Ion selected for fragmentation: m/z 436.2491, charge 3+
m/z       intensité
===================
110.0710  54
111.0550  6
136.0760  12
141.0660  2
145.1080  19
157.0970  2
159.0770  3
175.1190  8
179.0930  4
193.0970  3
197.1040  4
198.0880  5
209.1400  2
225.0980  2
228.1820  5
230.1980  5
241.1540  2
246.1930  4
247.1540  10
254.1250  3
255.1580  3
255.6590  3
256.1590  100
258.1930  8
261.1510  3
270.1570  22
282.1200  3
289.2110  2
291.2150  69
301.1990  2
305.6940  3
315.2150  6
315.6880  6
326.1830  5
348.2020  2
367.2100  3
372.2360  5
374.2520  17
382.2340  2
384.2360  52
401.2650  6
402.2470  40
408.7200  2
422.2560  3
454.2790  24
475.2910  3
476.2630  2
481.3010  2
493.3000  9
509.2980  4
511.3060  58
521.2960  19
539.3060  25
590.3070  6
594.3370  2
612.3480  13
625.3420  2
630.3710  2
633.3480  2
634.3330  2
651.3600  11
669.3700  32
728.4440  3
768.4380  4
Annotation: imm H 110.0710; imm Y 136.0760; int. GT-H2O 141.0660; whole tag 145.1080; int. VG 157.0970; int. GT 159.0770; int. SH-CO 197.1040; int. SH 225.0980; a1 230.1980; b1 258.1930; b4-H2O^2+ 261.1510; b4^2+ 270.1570; int. GSH 282.1200; y1 291.2150; b2 315.2150; y5-H2O^2+ 326.1830; b6^2+ 348.2020; a3 374.2520; b3-H2O 384.2360; b3 402.2470; y2 454.2790; b4-H2O 521.2960; b4 539.3060; y4-H2O 594.3370; y4 612.3480; y5-H2O 651.3600; y5 669.3700; y6 768.4380
Best candidate: [iTRAQ4plex]-LGSHVGTGYK[iTRAQ4plex] - 99%
Elemental formula: C53[13C]6H95N15[15N]2O16
Theoretical neutral mass: 1305.7285 Da
Precursor mass error: -2.3 ppm
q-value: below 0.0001
Protein: Stabilizer of axonemal microtubules 4 (Saxo4, Q148A4)
Residues: 45-54
Precursor neutral mass: 1305.725 Da
Residues the ladder does not order: T7-G8

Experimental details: Derived from Mus musculus. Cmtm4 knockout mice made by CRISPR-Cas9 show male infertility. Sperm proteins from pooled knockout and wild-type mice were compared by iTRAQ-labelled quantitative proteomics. Recorded for this sample: material: sperm; itraq mix: Cmtm4 knockout and wild type. Cleavage enzyme: trypsin. Acquired on Q Exactive.